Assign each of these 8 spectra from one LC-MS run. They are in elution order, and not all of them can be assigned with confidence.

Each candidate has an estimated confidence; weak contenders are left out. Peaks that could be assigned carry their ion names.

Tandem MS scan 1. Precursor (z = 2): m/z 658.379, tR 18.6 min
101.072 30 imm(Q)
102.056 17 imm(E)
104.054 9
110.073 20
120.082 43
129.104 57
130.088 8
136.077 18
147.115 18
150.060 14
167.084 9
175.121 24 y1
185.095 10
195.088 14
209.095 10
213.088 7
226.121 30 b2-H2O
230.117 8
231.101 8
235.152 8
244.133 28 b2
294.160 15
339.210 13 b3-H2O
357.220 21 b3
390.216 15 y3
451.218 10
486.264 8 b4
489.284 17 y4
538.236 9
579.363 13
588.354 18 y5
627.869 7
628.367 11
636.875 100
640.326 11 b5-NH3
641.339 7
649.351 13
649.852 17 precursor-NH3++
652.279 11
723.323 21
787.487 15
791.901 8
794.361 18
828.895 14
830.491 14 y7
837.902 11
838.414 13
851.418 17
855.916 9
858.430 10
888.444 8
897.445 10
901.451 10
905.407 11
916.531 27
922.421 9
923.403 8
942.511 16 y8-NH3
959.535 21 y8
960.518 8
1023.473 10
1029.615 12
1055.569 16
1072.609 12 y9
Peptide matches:
1) DKIEK[+43.0058]AVVSQR (probable)
Molecular formula: C55H98N18O19
Order not fixed by the main ion series: D1-K2, K5-A6, S9-Q10

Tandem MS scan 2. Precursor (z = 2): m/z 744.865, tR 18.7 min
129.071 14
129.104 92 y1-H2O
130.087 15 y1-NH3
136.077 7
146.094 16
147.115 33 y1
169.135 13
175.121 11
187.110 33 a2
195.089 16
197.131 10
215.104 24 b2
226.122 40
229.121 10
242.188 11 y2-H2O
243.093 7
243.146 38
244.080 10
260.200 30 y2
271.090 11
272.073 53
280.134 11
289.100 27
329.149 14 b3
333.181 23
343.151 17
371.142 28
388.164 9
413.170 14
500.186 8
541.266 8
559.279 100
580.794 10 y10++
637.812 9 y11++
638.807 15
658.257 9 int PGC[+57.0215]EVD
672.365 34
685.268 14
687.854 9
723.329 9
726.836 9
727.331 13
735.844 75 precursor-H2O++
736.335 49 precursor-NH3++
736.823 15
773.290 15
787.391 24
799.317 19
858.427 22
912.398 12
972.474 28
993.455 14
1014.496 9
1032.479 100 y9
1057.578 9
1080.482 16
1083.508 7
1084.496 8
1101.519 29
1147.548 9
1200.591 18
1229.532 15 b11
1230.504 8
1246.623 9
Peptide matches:
1) DVNKPGC[+57.0215]EVDDLK (likely)

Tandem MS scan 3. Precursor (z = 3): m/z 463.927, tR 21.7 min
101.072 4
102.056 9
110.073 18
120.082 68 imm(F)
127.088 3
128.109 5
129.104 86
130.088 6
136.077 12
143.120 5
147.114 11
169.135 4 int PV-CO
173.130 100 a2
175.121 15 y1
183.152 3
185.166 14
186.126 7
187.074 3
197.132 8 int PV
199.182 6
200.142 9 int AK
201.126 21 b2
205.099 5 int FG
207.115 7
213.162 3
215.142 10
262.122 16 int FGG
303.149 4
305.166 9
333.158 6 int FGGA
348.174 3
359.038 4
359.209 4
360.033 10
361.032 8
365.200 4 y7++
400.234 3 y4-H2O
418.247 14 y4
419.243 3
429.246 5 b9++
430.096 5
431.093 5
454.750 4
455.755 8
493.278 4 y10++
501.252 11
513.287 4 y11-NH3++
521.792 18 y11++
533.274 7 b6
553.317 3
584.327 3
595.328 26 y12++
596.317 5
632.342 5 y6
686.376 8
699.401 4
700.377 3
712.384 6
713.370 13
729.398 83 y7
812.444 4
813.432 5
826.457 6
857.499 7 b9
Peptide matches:
1) SIFGGAKPVDTAAR (confident)
Molecular formula: C61H100N18O19
Order not fixed by the main ion series: S1-I2, G5-A6, T11-A13

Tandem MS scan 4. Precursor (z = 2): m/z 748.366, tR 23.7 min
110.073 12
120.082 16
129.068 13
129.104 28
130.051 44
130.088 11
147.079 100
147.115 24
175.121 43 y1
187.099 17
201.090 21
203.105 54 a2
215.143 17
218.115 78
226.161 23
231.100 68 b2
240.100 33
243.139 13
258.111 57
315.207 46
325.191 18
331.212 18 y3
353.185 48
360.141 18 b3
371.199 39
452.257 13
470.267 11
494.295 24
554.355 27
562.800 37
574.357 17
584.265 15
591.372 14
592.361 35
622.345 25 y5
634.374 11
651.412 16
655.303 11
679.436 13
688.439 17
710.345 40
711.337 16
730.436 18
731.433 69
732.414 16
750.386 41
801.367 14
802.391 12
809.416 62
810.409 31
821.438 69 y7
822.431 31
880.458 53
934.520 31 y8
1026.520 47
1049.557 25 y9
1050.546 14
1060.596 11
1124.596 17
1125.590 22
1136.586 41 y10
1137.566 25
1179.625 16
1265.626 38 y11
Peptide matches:
1) TEESDLAQQYGVR (confident)
Molecular formula: C62H98N18O25
Order not fixed by the main ion series: T1-E2, A7-Q8, Q9-Y10, G11-V12

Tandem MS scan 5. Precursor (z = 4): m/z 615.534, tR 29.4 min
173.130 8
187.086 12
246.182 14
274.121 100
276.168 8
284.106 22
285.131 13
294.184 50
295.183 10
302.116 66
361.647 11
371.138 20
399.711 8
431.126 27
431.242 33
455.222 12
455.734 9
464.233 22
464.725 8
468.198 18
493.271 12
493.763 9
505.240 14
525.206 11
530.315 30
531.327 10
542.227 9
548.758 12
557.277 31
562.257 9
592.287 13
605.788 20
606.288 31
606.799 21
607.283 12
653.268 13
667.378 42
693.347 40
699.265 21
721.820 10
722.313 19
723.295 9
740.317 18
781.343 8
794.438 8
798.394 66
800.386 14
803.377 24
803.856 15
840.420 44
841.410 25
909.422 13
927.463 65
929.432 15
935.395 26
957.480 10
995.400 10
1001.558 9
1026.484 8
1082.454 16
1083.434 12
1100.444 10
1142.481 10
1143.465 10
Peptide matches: unidentified

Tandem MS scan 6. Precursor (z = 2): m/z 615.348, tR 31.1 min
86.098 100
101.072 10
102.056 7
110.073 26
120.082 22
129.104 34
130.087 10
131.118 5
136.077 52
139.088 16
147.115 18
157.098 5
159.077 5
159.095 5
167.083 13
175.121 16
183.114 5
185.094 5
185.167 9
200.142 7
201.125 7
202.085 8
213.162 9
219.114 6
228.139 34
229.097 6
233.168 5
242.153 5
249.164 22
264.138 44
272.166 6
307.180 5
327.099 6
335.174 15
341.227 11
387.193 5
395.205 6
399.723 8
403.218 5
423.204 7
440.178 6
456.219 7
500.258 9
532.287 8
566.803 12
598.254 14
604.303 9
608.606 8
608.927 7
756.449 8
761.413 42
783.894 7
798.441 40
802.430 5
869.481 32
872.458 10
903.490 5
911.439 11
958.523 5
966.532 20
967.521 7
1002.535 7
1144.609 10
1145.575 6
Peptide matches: no peptide assigned

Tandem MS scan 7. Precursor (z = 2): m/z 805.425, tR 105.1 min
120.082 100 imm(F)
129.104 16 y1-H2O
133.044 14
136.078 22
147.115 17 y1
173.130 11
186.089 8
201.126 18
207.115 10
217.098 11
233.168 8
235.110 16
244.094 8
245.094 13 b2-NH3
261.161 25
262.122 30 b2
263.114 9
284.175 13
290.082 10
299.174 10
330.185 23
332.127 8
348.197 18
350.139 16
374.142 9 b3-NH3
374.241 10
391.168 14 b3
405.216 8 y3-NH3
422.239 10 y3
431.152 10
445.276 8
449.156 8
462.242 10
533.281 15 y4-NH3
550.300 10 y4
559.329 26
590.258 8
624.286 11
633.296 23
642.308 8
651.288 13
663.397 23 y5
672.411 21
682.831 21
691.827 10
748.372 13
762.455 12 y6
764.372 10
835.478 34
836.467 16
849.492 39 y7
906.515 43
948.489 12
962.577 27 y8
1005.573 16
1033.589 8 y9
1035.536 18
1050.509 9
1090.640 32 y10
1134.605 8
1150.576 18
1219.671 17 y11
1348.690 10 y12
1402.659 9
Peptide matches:
1) FNEEGALSVLQQFK (confident)
Molecular formula: C73H112N18O23
Order not fixed by the main ion series: F1-N2, Q12-F13

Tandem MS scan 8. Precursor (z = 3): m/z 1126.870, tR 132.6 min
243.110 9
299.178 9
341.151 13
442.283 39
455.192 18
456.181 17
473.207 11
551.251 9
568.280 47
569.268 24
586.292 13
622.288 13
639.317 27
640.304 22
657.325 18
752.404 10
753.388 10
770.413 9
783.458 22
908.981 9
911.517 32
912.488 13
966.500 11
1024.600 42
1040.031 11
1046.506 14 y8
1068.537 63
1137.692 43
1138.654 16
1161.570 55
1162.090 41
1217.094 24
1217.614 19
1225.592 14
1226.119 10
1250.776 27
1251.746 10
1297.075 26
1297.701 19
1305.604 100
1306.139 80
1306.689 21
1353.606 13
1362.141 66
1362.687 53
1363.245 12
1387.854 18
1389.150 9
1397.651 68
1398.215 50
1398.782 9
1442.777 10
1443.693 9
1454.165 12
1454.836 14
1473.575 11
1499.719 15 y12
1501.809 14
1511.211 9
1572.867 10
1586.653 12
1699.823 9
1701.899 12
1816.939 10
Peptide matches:
1) HFIQDTC[+57.0215]LYEC[+57.0215]SPNLGPWIQQVDQSWR at M+1 (possible)

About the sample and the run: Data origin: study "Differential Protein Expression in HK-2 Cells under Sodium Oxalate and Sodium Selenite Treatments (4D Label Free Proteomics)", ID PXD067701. organism=Homo sapiens. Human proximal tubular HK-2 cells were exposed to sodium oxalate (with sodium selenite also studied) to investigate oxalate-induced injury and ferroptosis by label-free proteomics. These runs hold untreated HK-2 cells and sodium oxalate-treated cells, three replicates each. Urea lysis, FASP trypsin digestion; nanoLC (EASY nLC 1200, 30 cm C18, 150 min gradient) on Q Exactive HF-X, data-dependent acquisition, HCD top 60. Experimental condition: strain: HK-2; material: cells; treatment: sodium oxalate. The proteins were cleaved with trypsin. How were the ions fragmented? By HCD.